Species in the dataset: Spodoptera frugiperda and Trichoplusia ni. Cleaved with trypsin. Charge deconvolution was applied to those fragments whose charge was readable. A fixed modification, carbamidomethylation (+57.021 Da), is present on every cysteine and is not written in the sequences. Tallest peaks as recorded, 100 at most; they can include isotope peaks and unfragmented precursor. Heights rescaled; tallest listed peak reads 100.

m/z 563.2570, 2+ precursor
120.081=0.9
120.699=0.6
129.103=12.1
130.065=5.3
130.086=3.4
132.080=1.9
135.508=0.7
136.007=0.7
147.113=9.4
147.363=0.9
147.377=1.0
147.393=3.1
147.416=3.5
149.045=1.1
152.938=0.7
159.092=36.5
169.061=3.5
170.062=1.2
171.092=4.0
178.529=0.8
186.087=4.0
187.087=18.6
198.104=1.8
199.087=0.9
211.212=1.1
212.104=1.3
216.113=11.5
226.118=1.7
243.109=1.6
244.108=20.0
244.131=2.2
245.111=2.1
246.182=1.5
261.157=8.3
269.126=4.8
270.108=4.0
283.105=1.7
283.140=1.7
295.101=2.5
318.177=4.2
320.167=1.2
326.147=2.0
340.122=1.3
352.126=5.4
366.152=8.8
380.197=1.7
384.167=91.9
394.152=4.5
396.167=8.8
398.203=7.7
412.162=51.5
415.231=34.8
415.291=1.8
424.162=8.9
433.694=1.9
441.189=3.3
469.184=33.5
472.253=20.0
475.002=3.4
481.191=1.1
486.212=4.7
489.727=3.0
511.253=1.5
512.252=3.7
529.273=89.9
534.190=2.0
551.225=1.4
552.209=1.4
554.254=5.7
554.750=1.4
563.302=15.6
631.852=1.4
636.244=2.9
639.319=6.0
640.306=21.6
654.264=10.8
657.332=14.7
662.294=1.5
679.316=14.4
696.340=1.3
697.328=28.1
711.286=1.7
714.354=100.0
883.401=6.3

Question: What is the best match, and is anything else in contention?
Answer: [Gln->pyro-Glu]-QGGWGQGGPGNK - 0.99

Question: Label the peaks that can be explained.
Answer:
147.113	y1 +K
261.157	y2 +N
318.177	y3 +G
415.231	y4 +P
472.253	y5 +G
529.273	y6 +G
657.332	y7 +Q
714.354	y8 +G
169.061	b2 +[Gln->pyro-Glu]-QG
412.162	b4 +GW
469.184	b5 +G
654.264	b7 +QG
711.286	b8 +G
129.103	y1-H2O
130.086	y1-NH3
244.131	y2-NH3
398.203	y4-NH3
512.252	y6-NH3
640.306	y7-NH3
697.328	y8-NH3
883.401	y9-NH3
394.152	b4-H2O
384.167	a4
441.189	a5
554.254	p-H2O 2+
186.087	internal GQ
212.104	internal GGP
216.113	internal GW-CO
243.109	internal GQG
244.108	internal GW
269.126	internal PGN
326.147	internal GPGN
159.092	imm W
245.111	internal GW 13C

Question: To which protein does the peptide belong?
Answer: Hrp65 protein-like (LOC113497793, A0A7E5VYF5, Trichoplusia ni), residues 197 to 208.